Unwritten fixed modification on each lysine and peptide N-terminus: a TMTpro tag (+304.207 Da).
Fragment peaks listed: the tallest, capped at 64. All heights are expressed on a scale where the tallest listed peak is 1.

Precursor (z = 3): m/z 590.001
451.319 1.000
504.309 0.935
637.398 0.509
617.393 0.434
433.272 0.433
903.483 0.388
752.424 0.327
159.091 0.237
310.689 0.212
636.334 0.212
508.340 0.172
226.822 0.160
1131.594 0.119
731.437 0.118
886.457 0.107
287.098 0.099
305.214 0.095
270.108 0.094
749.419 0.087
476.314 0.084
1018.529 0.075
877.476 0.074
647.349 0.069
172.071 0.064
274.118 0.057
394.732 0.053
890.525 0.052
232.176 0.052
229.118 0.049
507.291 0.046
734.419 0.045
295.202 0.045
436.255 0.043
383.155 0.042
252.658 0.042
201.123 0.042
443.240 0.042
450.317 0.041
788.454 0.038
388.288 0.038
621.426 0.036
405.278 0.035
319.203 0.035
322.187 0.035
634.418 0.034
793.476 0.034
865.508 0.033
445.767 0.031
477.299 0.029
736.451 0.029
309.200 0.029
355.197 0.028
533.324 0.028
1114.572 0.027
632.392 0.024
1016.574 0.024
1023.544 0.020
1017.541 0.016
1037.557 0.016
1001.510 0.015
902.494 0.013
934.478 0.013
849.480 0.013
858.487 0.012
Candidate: QAINGDLDWK (confidence 0.99)
Elemental formula: C67[13C]14H128N16[15N]4O23 | Calculated monoisotopic mass: 1766.9812 Da | Matched intensity: 74% | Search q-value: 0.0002 | Measured neutral mass: 1766.981 Da | Order not fixed by the main ion series: none
Annotated peaks: 451.319 y1+ | 637.398 y2+ | 319.203 y2++ | 752.424 y3+ | 865.508 y4+ | 1037.557 y6+ | 433.272 b1+ | 504.309 b2+ | 617.393 b3+ | 731.437 b4+ | 788.454 b5+ | 903.483 b6+ | 1016.574 b7+ | 1131.594 b8+ | 310.689 y2-NH3++ | 734.419 y3-H2O+ | 886.457 b6-NH3+ | 1114.572 b8-NH3+ | 405.278 a1+ | 476.314 a2+ | 172.071 int. NG | 201.123 int. DL-CO | 229.118 int. DL | 287.098 int. NGD | 159.091 immonium W | 305.214 cleaved tag

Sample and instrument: enzyme=trypsin. These spectra were measured on Orbitrap Fusion Lumos.